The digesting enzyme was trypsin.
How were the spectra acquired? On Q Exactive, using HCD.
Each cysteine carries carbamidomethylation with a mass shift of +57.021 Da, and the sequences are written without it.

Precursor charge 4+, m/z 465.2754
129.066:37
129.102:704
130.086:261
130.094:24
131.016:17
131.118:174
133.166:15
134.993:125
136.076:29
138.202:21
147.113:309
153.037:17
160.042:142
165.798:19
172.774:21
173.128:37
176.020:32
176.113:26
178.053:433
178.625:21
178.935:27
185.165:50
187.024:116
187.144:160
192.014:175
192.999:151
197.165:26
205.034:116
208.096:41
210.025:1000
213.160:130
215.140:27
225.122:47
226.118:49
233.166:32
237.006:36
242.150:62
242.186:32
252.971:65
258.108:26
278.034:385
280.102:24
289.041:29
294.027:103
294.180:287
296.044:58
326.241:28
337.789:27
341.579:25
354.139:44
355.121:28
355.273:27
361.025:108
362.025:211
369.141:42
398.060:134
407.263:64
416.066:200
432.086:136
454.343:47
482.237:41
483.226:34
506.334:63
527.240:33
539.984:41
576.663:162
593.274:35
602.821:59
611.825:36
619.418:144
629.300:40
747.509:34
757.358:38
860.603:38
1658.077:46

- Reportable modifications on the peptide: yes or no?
  None.

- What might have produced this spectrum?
  LQGADKQEQLKLVLFK
Confidence: firm

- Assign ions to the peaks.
  129.10	y(1)-H2O
147.11	y(1)
294.18	y(2)
130.09	y(1)-NH3
619.42	y(5)
407.26	y(3)
506.33	y(4)
242.15	b(2)
225.12	b(2)-NH3
860.60	y(7)
611.83	b(11)-NH3++
747.51	y(6)

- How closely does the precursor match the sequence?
  Computed m/z 465.2754, giving +0.1 ppm error.

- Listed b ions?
  b2.